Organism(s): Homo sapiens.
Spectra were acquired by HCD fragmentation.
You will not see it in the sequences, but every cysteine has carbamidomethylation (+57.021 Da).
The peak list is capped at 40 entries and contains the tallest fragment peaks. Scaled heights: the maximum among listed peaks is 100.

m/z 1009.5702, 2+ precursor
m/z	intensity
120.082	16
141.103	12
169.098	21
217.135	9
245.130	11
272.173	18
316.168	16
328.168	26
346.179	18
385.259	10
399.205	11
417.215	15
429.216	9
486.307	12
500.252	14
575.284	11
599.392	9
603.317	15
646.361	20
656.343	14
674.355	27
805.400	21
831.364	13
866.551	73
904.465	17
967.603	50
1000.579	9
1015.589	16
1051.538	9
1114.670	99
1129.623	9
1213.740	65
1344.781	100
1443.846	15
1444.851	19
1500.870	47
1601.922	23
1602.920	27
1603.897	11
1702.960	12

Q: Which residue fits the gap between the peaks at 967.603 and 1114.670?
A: A residue mass of 147.068, that of phenylalanine (F), matches the observed gap of 147.067.

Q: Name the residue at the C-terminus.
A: The residue is arginine (R).

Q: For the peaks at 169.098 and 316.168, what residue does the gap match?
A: The two peaks differ by 147.070; this matches phenylalanine (F), residue mass 147.068.

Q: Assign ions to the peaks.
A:
immonium F	120.082
a2	141.103
b2	169.098
int. PF-CO	217.135
int. PF	245.130
y2	272.173
b3	316.168
int. PFT-H2O	328.168
int. PFT	346.179
y3	385.259
b4-H2O	399.205
b4	417.215
y4	486.307
b5-H2O	500.252
b6	575.284
y5	599.392
int. PFTTGV	603.317
a7	646.361
b7-H2O	656.343
b7	674.355
b8	805.400
y8	866.551
b9	904.465
y9	967.603
b10	1051.538
y10	1114.670
y11	1213.740
y12	1344.781
y13	1443.846
y13 13C	1444.851
y14	1500.870
y15	1601.922
y15 13C	1602.920
y16	1702.960

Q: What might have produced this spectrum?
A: APFTTGVMVFTPGLITLPR (confidence 99%)